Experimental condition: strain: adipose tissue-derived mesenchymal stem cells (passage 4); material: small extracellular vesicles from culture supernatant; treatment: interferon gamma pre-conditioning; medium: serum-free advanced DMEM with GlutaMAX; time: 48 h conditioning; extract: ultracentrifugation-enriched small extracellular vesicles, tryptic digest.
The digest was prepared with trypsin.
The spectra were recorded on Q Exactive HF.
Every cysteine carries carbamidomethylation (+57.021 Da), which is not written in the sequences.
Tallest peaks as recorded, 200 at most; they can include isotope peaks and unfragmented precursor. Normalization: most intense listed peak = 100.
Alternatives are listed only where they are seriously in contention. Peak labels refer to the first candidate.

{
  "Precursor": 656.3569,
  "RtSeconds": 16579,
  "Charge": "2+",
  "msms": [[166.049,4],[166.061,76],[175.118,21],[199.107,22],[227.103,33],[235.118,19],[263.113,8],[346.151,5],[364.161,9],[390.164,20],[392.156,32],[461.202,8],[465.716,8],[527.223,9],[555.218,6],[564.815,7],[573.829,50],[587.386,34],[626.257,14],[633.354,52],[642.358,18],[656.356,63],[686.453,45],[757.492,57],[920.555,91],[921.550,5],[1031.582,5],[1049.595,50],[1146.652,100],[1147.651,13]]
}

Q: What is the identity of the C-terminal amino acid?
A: Arginine, i.e. R.

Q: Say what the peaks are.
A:
1146.652	y10
920.555	y8
166.061	b1
656.356	prec^2
757.492	y7
573.829	y10^2
1049.595	y9
686.453	y6
587.386	y5
227.103	int(PE)
392.156	b3
199.107	int(PE-CO)
175.118	y1
390.164	int(PEY)
235.118	a2
626.257	b5
1147.651	y10 M+1
364.161	a3
527.223	a4
461.202	int(PEYA)
263.113	b2
555.218	b4
1031.582	y9-H2O
921.550	y8 M+1

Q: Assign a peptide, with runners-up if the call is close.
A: [Formyl]-HPEYAVSVLLR
Confidence: probable
Alternatives: none close